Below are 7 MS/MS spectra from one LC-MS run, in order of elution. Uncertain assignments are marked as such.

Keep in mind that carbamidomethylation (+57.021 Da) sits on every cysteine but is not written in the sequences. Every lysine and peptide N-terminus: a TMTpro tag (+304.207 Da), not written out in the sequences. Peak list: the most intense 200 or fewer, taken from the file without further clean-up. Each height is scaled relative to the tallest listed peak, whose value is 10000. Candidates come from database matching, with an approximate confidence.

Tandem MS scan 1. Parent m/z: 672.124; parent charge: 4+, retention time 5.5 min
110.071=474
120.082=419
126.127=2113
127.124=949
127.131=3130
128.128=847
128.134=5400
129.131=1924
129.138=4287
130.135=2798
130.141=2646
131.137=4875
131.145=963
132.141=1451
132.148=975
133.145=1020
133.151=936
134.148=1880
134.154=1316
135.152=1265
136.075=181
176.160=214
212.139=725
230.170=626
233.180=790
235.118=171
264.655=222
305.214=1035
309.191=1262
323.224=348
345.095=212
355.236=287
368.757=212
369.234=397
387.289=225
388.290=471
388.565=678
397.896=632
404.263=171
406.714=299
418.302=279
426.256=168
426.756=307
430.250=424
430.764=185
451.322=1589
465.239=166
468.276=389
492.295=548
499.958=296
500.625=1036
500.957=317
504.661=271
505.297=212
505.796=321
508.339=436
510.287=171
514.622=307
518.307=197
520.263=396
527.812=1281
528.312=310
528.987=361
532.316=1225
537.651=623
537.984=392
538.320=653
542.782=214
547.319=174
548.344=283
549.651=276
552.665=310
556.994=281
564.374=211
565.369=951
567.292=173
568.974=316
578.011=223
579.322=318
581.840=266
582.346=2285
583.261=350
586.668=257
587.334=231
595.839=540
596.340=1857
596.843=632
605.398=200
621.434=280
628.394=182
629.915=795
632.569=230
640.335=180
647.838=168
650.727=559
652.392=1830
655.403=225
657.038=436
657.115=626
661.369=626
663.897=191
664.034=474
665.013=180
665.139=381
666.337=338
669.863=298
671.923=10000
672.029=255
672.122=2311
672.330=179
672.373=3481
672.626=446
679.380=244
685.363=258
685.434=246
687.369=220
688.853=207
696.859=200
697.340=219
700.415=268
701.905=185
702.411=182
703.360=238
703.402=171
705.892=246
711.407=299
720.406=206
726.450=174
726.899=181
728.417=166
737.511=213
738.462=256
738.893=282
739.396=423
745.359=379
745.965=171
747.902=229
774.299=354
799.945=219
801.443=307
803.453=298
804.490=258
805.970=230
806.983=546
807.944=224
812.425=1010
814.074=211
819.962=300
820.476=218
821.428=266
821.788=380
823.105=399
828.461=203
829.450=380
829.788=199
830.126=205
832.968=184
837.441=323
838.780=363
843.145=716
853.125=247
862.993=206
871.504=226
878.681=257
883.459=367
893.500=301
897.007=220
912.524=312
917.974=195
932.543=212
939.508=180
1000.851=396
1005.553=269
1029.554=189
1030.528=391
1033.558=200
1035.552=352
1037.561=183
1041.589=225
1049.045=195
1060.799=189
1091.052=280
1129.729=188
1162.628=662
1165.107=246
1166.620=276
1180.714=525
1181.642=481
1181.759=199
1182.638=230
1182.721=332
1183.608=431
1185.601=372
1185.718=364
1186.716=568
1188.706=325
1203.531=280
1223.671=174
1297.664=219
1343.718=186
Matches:
- KMDAHPPRLFACSNK with an M+1 precursor: 90%
Identified fragments: immonium H 110.07, immonium F 120.08, tag reporter 126.13, tag reporter 127.12, tag reporter 127.13, tag reporter 128.13, tag reporter 128.13, tag reporter 129.13, tag reporter 129.14, tag reporter 130.14, tag reporter 130.14, tag reporter 131.14, tag reporter 131.15, tag reporter 132.14, tag reporter 132.15, tag reporter 133.15, tag reporter 133.15, tag reporter 134.15, tag reporter 134.15, tag reporter 135.15, intact tag 305.21, b5^3 397.90, y4^2 406.71, b6^3 430.25, y1 451.32, b3^2 492.30, b8^3 514.62, b4^2 527.81, b4^2+i 528.31, y2-17 548.34, y2 565.37, b5-18^2 587.33, b5^2 596.34, b5^2+i 596.84, y3 652.39, b1 737.51, y10-17^2 738.89, y10-17^2+i 739.40, y4 812.43, y5 883.46, y6 1030.53

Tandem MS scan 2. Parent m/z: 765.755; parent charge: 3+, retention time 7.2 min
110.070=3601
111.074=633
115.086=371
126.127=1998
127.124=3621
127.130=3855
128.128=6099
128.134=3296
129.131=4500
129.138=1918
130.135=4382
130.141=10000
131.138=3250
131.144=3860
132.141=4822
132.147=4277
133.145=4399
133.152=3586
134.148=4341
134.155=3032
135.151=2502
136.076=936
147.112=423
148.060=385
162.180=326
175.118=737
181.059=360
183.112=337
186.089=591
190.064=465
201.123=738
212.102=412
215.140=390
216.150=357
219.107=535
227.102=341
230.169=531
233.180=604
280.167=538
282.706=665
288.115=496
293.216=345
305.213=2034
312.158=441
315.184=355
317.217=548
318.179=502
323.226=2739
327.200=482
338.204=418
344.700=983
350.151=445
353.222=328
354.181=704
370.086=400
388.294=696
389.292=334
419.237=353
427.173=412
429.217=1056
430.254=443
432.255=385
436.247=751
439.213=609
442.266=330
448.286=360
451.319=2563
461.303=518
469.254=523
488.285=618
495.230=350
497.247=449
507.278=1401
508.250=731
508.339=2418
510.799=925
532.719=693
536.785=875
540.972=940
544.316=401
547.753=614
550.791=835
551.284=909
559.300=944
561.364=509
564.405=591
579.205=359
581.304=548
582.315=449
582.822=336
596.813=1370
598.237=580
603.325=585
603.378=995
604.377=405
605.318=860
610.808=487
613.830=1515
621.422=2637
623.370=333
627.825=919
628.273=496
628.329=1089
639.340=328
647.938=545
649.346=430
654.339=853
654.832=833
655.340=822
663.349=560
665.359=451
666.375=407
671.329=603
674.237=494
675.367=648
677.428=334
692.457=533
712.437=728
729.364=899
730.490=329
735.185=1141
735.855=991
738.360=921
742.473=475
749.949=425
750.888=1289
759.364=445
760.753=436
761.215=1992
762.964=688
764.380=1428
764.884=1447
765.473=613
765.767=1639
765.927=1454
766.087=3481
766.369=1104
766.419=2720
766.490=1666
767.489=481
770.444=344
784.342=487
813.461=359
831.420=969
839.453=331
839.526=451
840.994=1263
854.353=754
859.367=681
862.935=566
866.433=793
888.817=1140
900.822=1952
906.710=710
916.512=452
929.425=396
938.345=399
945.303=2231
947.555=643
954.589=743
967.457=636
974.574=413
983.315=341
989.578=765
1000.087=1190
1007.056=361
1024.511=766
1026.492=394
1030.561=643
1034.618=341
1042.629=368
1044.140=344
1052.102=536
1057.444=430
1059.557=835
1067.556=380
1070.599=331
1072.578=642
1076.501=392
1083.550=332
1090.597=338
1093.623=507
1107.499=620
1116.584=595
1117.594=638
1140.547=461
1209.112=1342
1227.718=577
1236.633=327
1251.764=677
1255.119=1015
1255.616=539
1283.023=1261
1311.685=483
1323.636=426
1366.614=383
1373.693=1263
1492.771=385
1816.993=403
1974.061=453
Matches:
- NLAANAGNSHAMAFLGK: 98%
Cleavage: one end was not made by the enzyme
Identified fragments: immonium H 110.07, immonium H+i 111.07, tag reporter 126.13, tag reporter 127.12, tag reporter 127.13, tag reporter 128.13, tag reporter 128.13, tag reporter 129.13, tag reporter 129.14, tag reporter 130.14, tag reporter 130.14, tag reporter 131.14, tag reporter 131.14, tag reporter 132.14, tag reporter 132.15, tag reporter 133.15, tag reporter 133.15, tag reporter 134.15, tag reporter 134.16, tag reporter 135.15, intact tag 305.21, y1 451.32, y2 508.34, b3 603.38, b3+i 604.38, y3 621.42, b10^2 627.83, b10^2+i 628.33, b11-18^2 654.34, b11-17^2 654.83, b11^2 663.35, b5-18 770.44, y5 839.53, b7 916.51, b8 1030.56, b9 1117.59, b10-18 1236.63

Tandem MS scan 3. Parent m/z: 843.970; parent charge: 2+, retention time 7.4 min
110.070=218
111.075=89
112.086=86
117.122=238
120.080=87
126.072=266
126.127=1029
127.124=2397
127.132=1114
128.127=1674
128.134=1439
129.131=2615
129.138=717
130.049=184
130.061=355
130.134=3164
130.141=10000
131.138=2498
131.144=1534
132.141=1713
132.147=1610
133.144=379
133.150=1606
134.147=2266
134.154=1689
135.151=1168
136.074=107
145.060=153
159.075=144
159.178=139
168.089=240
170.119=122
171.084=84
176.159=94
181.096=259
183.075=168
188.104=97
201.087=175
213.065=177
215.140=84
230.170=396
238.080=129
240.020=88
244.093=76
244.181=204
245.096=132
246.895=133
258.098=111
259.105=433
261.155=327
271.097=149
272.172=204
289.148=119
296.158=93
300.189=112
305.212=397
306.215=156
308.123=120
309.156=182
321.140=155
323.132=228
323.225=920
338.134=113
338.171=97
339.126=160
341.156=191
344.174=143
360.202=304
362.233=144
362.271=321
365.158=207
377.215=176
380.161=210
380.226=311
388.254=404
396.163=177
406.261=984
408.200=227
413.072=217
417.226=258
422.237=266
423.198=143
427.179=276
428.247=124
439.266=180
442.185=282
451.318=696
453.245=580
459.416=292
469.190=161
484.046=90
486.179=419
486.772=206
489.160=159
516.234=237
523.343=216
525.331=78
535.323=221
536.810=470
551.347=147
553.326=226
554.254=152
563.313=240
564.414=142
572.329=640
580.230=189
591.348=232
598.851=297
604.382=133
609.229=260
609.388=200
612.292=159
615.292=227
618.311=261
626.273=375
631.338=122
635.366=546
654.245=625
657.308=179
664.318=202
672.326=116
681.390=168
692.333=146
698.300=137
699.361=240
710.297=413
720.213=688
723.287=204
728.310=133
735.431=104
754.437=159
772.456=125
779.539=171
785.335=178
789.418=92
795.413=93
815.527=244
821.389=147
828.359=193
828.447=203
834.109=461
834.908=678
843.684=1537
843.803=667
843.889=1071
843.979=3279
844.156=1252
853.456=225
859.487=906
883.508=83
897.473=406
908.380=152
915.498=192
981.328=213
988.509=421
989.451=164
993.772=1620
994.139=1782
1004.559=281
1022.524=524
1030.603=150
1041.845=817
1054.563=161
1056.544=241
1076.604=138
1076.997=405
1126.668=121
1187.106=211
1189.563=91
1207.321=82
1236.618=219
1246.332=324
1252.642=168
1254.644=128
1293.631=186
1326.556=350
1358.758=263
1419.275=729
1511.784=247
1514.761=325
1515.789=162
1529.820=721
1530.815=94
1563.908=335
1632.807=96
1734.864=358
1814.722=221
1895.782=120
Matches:
- TFQFSYGTK: 80%
Identified fragments: immonium F 120.08, tag reporter 126.13, tag reporter 127.12, tag reporter 127.13, tag reporter 128.13, tag reporter 128.13, tag reporter 129.13, tag reporter 129.14, tag reporter 130.13, tag reporter 130.14, tag reporter 131.14, tag reporter 131.14, tag reporter 132.14, tag reporter 132.15, tag reporter 133.14, tag reporter 133.15, tag reporter 134.15, tag reporter 134.15, tag reporter 135.15, immonium Y 136.07, intact tag 305.21, intact tag+i 306.22, b1 406.26, y1 451.32, a2 525.33, b2-18 535.32, b2 553.33, y3 609.39, b3 681.39, y4-18 754.44, y4 772.46, b4 828.45, y5 859.49, b5-18 897.47, b5 915.50, b8 1236.62

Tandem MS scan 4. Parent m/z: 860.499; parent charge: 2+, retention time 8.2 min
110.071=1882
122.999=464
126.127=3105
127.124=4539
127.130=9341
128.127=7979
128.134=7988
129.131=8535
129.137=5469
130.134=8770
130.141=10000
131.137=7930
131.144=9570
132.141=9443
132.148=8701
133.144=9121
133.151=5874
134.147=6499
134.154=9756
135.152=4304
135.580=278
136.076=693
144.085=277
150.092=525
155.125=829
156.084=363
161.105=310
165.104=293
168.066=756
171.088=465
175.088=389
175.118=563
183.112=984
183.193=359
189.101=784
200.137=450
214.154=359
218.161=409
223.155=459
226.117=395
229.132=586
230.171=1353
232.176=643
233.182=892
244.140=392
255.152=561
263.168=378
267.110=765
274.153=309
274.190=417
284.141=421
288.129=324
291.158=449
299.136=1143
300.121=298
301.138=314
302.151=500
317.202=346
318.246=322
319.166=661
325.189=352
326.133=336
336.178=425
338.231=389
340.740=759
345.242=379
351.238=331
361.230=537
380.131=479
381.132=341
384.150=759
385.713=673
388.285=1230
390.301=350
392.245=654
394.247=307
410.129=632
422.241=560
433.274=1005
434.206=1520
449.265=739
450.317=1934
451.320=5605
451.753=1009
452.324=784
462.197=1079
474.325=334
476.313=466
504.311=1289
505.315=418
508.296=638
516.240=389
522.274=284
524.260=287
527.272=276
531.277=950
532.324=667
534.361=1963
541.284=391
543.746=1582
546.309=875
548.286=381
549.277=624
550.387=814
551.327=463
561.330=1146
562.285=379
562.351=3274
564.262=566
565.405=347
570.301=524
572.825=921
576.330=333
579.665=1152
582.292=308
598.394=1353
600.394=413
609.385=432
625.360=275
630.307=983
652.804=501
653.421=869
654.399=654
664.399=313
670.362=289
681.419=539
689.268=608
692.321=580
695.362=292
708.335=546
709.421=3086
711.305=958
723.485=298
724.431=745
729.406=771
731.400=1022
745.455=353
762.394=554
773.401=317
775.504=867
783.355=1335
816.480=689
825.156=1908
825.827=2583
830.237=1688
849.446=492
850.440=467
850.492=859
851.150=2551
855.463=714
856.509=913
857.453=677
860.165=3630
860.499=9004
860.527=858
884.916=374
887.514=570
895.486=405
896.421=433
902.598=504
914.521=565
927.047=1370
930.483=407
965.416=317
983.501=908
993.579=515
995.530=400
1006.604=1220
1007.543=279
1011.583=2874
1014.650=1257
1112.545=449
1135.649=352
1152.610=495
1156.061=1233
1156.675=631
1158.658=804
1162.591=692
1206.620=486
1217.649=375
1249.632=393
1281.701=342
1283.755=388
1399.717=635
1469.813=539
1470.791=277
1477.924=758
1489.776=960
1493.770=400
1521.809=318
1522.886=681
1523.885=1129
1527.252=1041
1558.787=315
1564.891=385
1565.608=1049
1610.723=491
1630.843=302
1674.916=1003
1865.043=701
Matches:
- SGIFPSNYVK: 99%
Identified fragments: tag reporter 126.13, tag reporter 127.12, tag reporter 127.13, tag reporter 128.13, tag reporter 128.13, tag reporter 129.13, tag reporter 129.14, tag reporter 130.13, tag reporter 130.14, tag reporter 131.14, tag reporter 131.14, tag reporter 132.14, tag reporter 132.15, tag reporter 133.14, tag reporter 133.15, tag reporter 134.15, tag reporter 134.15, tag reporter 135.15, immonium Y 136.08, internal PSN 299.14, b1 392.25, b2 449.27, y1 451.32, y1+i 452.32, internal PSNY 462.20, a3 534.36, y2 550.39, b3 562.35, a4 681.42, b4 709.42, precursor^2 860.50, y5 914.52, y6-18 993.58, b7 1007.54, y6 1011.58, b8-18 1152.61, y7 1158.66

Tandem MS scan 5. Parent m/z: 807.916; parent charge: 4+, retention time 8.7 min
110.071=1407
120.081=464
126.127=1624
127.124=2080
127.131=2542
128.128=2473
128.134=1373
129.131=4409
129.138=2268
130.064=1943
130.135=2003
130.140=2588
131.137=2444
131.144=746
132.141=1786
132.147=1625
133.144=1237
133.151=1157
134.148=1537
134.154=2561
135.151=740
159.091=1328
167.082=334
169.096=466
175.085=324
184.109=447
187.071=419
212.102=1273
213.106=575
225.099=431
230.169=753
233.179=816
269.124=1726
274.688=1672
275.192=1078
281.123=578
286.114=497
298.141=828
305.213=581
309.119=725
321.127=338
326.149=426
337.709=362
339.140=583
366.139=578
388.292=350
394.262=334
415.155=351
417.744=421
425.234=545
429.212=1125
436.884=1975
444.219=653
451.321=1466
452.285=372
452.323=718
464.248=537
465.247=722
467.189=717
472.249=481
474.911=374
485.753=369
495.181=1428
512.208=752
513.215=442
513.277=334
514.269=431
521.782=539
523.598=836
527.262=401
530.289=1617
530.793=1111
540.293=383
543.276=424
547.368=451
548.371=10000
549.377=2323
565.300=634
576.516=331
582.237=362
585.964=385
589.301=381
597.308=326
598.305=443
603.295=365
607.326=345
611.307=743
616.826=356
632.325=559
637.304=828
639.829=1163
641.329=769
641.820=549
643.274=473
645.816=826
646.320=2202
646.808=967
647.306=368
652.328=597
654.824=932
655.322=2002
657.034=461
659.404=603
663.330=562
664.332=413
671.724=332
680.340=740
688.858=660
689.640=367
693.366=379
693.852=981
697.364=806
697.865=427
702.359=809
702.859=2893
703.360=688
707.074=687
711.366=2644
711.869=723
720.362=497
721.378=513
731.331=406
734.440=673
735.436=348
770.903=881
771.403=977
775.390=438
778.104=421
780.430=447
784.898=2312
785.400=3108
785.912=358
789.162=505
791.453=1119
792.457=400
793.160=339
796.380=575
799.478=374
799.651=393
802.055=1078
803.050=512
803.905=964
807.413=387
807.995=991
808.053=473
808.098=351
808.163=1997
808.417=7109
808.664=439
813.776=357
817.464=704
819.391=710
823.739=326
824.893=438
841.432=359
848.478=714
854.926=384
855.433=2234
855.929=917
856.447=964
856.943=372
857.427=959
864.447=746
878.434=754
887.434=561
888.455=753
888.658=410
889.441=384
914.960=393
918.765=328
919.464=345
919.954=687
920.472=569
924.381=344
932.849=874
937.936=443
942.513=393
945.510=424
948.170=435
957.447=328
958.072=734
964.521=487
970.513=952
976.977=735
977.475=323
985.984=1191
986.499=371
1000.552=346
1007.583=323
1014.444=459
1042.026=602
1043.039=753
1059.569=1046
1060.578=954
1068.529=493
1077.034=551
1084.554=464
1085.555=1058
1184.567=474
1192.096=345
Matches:
- FN(-nh3)GGGHINHSIFWTNLSPNGGGEPK: 70%
Identified fragments: immonium H 110.07, immonium F 120.08, tag reporter 126.13, tag reporter 127.12, tag reporter 127.13, tag reporter 128.13, tag reporter 128.13, tag reporter 129.13, tag reporter 129.14, tag reporter 130.14, tag reporter 130.14, tag reporter 131.14, tag reporter 131.14, tag reporter 132.14, tag reporter 132.15, tag reporter 133.14, tag reporter 133.15, tag reporter 134.15, tag reporter 134.15, tag reporter 135.15, immonium W 159.09, internal PN-28 184.11, internal GE 187.07, internal PN 212.10, internal HS 225.10, internal PNG 269.12, y2^2 274.69, y2^2+i 275.19, internal NGGG 286.11, intact tag 305.21, internal NHS-18 321.13, internal NHS 339.14, b6^2 429.21, b10^3 436.88, y1 451.32, b1 452.29, y1+i 452.32, b7^2 485.75, internal PNGGGE 512.21, internal PNGGGE+i 513.22, y8-17^2 521.78, b12^3 523.60, y8^2 530.29, y8^2+i 530.79, y2 548.37, y2+i 549.38, y9-17^2 565.30, b3-17 589.30, b9^2 611.31, b10-18^2 645.82, b4-17 646.32, b10^2 654.82, y3-18 659.40, b4 663.33, b4+i 664.33, b5-18 702.36, b11-17^2 702.86, b11-17^2+i 703.36, b11^2 711.37, b11^2+i 711.87, b5 720.36, y4 734.44, b12^2 784.90, b12^2+i 785.40, y5 791.45, y5+i 792.46, y6 848.48, b6 857.43, b14-18^2 919.46, b14-17^2 919.95, a7 942.51, y7-17 945.51, b7 970.51, b15-17^2 976.98, b15-17^2+i 977.48, b16^2 1042.03, y8 1059.57, y8+i 1060.58, b17-17^2 1077.03, b8 1084.55, b17^2 1085.56

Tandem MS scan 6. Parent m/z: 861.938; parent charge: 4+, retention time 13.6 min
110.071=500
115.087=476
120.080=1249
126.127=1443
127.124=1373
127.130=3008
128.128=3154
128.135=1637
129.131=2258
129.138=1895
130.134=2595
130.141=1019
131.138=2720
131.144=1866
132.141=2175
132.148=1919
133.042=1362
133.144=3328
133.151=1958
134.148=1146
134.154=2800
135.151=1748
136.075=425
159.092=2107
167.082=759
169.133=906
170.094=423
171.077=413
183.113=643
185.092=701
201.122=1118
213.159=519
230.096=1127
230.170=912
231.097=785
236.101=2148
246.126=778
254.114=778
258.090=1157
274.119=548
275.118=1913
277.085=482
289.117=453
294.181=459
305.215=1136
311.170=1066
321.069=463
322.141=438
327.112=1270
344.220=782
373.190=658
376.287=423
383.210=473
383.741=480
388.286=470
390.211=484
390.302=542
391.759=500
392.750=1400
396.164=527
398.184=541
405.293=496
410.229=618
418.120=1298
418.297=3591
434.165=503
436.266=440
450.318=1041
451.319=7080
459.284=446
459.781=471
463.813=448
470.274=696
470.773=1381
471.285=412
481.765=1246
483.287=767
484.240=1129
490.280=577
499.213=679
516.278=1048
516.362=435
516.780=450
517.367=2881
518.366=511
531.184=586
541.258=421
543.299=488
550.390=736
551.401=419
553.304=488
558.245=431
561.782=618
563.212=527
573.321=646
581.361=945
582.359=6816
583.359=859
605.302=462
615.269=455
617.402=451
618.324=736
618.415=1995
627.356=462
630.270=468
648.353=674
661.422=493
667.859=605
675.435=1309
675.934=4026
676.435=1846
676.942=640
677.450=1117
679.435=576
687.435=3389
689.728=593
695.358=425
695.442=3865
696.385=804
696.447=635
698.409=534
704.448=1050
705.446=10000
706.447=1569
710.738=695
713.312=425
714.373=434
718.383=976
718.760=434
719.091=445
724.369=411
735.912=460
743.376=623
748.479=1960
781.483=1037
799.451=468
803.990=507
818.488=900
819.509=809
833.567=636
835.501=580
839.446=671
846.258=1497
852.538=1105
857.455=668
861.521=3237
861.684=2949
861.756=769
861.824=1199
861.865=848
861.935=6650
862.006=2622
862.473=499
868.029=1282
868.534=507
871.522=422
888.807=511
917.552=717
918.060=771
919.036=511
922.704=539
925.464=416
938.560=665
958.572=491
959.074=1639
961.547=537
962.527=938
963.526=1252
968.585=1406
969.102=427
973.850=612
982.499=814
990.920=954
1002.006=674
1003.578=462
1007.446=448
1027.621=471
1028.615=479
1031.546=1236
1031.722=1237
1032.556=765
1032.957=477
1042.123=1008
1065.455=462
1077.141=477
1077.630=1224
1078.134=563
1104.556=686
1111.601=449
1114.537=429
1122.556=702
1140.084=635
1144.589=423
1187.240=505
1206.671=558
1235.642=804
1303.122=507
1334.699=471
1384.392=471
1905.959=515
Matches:
- LVTSPCCIVTSTYGWTAN(deam)M(ox)ERIMK with an M+1 precursor: 70%
- LVTSPCCIVTSTYGWTANM(ox)ERIMK with an M+2 precursor: 15%
Identified fragments for the first candidate: tag reporter 126.13, tag reporter 127.12, tag reporter 127.13, tag reporter 128.13, tag reporter 128.14, tag reporter 129.13, tag reporter 129.14, tag reporter 130.13, tag reporter 130.14, tag reporter 131.14, tag reporter 131.14, tag reporter 132.14, tag reporter 132.15, immonium C(cam) 133.04, tag reporter 133.14, tag reporter 133.15, tag reporter 134.15, tag reporter 134.15, tag reporter 135.15, immonium Y 136.08, immonium W 159.09, intact tag 305.22, internal TYG 322.14, internal CIV 373.19, a1 390.30, internal PCC 418.12, b1 418.30, y1 451.32, b2 517.37, b2+i 518.37, y2 582.36, y2+i 583.36, b3 618.42, internal PCCIV 630.27, a4 677.45, b4-18 687.44, y3 695.44, y3+i 696.45, b4 705.45, b4+i 706.45, precursor^4 861.68, b6 962.53, b6+i 963.53, b7-18 1104.56, b7 1122.56, b8 1235.64, b9 1334.70

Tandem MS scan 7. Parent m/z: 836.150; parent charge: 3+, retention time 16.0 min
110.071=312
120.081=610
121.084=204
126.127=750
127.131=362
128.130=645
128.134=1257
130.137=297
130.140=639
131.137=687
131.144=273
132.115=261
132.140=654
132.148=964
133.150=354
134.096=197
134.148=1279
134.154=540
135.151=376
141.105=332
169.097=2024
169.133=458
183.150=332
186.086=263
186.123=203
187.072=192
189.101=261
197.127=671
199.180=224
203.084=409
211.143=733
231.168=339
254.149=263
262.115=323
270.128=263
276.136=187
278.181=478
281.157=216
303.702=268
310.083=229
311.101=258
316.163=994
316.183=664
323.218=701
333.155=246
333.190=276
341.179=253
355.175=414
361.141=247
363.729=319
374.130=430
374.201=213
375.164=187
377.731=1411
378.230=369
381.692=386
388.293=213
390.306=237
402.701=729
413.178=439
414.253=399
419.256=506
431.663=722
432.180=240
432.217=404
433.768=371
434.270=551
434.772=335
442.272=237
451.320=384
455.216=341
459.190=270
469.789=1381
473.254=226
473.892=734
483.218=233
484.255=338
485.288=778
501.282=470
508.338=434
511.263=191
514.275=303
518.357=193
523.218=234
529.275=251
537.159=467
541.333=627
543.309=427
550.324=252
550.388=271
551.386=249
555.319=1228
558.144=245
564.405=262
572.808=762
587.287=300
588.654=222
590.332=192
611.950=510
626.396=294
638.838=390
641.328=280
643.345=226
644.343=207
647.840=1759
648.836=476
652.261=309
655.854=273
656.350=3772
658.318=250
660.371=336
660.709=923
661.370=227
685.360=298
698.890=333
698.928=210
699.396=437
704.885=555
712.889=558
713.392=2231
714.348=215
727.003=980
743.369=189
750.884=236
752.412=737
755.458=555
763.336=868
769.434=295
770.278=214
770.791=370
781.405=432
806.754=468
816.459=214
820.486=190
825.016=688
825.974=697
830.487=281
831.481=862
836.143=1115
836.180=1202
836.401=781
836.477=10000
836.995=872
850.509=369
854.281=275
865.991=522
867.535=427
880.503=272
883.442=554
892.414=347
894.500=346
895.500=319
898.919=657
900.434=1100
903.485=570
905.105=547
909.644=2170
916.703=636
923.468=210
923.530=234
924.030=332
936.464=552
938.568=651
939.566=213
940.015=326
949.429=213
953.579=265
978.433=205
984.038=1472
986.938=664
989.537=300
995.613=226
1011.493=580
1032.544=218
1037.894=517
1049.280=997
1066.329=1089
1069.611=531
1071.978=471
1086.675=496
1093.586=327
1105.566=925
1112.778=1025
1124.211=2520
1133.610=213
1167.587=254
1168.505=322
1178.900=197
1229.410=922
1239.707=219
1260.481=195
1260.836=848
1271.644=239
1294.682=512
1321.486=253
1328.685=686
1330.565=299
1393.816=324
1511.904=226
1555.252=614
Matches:
- HIAQLAGNSDLILPVPAFNVI: 99%
Cleavage: one end was not made by the enzyme
Identified fragments: immonium H 110.07, immonium F 120.08, tag reporter 126.13, tag reporter 127.13, tag reporter 128.13, tag reporter 128.13, tag reporter 130.14, tag reporter 130.14, tag reporter 131.14, tag reporter 131.14, tag reporter 132.14, tag reporter 132.15, tag reporter 133.15, tag reporter 134.15, tag reporter 134.15, tag reporter 135.15, y2 231.17, b2^2 278.18, internal PAF 316.16, internal AFN 333.16, internal GNSD 374.13, b4^2 377.73, b4^2+i 378.23, b5^2 434.27, b5^2+i 434.77, b1 442.27, b6^2 469.79, internal PAFNV 529.28, b8^2 555.32, b9-17^2 590.33, b3 626.40, y6-17 643.35, b10-17^2 647.84, b10^2 656.35, y6 660.37, y6+i 661.37, b11^2 712.89, b12^2 769.43, b13^2 825.97, precursor^3 836.14, b5-17 850.51, b14-17^2 865.99, b5 867.54, b15^2 924.03, b6 938.57, b6+i 939.57, b10-17 1294.68

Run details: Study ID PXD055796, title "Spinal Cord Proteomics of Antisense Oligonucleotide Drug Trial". Species sampled: Homo sapiens. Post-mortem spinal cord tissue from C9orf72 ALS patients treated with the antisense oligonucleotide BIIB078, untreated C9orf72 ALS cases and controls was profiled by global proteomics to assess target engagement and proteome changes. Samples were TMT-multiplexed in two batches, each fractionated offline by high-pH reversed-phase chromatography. Digestion: trypsin. MS/MS on Orbitrap Astral, fragmentation by HCD.